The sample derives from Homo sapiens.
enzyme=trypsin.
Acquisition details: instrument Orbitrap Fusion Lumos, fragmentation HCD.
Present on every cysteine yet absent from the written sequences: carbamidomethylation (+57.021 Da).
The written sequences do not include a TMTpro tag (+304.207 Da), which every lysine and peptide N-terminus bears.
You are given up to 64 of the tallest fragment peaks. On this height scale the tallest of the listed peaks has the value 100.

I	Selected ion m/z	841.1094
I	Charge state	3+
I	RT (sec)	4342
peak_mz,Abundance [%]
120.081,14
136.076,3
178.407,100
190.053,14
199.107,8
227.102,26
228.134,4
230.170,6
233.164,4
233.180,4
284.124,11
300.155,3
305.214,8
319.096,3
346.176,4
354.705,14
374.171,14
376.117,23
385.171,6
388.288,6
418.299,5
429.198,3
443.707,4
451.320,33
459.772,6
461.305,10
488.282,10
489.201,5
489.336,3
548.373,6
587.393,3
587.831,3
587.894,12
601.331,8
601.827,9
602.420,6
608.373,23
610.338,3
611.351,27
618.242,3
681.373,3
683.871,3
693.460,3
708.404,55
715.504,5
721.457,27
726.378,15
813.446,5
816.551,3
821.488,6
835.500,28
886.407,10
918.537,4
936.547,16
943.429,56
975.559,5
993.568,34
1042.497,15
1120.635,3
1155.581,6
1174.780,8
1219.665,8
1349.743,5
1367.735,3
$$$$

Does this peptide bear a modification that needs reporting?
The answer is no.

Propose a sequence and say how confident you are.
GVFINTGPEFLVGCDCK - high, 99%

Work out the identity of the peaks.
imm F at 120.081, int PE-CO at 199.107, int PE at 227.102, int IN at 228.134, int GPE at 284.124, tag ion at 305.214, int PEF at 374.171, int TGPE at 385.171, y4++ at 443.707, y1+ at 451.320, b2+ at 461.305, b3+ at 608.373, y2+ at 611.351, a4+ at 693.460, b4+ at 721.457, y3+ at 726.378, b5+ at 835.500, y4+ at 886.407, b6-H2O+ at 918.537, b6+ at 936.547, y5+ at 943.429, b7-H2O+ at 975.559, b7+ at 993.568, y6+ at 1042.497, y7+ at 1155.581, b9+ at 1219.665

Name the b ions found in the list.
b2, b3, b4, b5, b6, b7 and b9.

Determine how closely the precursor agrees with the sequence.
The expected m/z is 841.1073, making the error +2.4 ppm.

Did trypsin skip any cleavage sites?
No missed cleavages.